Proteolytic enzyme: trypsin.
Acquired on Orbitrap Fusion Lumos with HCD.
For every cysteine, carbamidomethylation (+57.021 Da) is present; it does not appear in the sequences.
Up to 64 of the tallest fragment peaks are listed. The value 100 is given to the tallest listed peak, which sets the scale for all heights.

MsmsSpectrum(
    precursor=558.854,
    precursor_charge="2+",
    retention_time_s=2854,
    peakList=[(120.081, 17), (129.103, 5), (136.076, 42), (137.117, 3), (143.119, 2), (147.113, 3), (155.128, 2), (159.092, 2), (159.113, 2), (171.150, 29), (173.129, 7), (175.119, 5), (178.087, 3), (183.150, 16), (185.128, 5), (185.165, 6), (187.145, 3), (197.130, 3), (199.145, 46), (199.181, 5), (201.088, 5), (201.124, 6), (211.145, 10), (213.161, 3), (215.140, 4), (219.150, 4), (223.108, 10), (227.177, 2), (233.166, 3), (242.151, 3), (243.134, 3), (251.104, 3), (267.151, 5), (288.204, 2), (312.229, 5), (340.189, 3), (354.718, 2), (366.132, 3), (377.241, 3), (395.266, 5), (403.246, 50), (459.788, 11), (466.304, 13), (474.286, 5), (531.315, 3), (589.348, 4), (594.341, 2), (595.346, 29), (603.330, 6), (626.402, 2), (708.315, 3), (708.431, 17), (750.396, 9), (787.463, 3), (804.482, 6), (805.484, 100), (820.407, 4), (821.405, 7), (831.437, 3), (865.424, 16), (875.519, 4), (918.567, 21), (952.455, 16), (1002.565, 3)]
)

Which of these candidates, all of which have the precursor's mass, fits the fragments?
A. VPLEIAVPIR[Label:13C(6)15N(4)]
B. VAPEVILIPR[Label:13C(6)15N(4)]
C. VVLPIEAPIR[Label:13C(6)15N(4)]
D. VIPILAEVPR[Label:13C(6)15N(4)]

C fits best. A count of matched b and y ions gives 3 for A, 2 for B, 12 for C and 2 for D.

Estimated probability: 0.99
Explained peaks: 185.128 -> y1, 395.266 -> y3, 466.304 -> y4, 595.346 -> y5, 708.431 -> y6, 354.718 -> y6^2, 805.484 -> y7, 403.246 -> y7^2, 918.567 -> y8, 459.788 -> y8^2, 199.145 -> b2, 312.229 -> b3, 171.150 -> a2, 183.150 -> internal-LP-CO, 185.165 -> internal-VL-CO, 201.088 -> internal-EA, 211.145 -> internal-LP, 213.161 -> internal-VL, 215.140 -> internal-IE-CO, 243.134 -> internal-IE, 340.189 -> internal-PIE